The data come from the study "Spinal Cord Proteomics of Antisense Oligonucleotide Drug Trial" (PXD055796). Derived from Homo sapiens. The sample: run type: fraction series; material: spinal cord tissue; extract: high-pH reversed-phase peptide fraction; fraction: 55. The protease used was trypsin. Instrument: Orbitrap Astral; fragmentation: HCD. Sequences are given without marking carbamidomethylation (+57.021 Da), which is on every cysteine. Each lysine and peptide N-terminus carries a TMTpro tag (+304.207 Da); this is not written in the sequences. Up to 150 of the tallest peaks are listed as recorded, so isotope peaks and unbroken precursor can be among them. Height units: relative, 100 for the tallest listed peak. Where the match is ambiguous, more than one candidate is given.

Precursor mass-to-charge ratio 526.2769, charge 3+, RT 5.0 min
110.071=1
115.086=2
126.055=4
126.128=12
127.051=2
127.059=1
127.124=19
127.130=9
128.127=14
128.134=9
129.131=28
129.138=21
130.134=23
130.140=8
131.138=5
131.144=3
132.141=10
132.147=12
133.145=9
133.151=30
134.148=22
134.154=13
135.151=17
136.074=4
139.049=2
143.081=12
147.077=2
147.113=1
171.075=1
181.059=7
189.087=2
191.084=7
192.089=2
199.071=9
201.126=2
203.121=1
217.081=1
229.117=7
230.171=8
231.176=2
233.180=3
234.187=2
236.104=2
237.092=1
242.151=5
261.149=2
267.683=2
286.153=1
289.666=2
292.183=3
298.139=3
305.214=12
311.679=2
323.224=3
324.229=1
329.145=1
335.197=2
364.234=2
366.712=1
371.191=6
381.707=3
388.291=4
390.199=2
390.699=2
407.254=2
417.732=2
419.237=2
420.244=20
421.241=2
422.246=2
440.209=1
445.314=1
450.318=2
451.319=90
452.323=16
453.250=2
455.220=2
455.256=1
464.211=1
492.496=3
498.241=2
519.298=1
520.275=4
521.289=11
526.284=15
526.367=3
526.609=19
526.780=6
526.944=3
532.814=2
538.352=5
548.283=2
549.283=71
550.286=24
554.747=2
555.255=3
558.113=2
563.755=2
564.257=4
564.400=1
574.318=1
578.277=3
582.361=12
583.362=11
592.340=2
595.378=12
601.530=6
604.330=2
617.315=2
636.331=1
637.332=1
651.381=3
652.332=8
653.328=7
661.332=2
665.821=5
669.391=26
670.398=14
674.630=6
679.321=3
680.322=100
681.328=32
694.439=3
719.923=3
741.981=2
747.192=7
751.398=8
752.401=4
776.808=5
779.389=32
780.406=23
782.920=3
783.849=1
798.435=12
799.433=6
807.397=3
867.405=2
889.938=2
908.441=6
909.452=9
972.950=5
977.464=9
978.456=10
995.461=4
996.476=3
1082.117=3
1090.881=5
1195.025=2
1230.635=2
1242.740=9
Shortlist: {"DEMVESMK": 0.99}
Modified residues: only the fixed ones; Elemental formula: C54[13C]14H115N11[15N]4O22S2; Calculated mass: 1575.8134 Da; Precursor mass error: -2.8 ppm; Intensity explained: 68%; Bonds covered: 7 of 7; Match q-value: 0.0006; From protein: 14-3-3 protein epsilon (YWHAE, P62258); Organism: Homo sapiens; Neutral mass: 1575.809 Da
Fragment assignments: 680.322 -> b3; 451.319 -> y1; 549.283 -> b2; 779.389 -> b4; 681.328 -> b3 M+1; 133.151 -> reporter ion; 129.131 -> reporter ion; 669.391 -> y3; 550.286 -> b2 M+1; 130.134 -> reporter ion; 134.148 -> reporter ion; 129.138 -> reporter ion; 420.244 -> b1; 127.124 -> reporter ion; 135.151 -> reporter ion; 452.323 -> y1 M+1; 670.398 -> y3 M+1; 128.127 -> reporter ion; 134.154 -> reporter ion; 132.147 -> reporter ion; 126.128 -> reporter ion; 798.435 -> y4; 305.214 -> cleaved tag; 582.361 -> y2; 521.289 -> a2; 132.141 -> reporter ion; 127.130 -> reporter ion; 133.145 -> reporter ion; 199.071 -> internal ES-H2O; 977.464 -> b6-H2O; 128.134 -> reporter ion; 652.332 -> a3; 130.140 -> reporter ion; 751.398 -> a4; 229.117 -> internal VE; 799.433 -> y4 M+1; 908.441 -> b5; 131.138 -> reporter ion; 995.461 -> b6; 520.275 -> prec-H2O+++; 752.401 -> a4 M+1; 131.144 -> reporter ion; 651.381 -> y3-H2O; 189.087 -> internal ES-CO; 335.197 -> y3++; 217.081 -> internal ES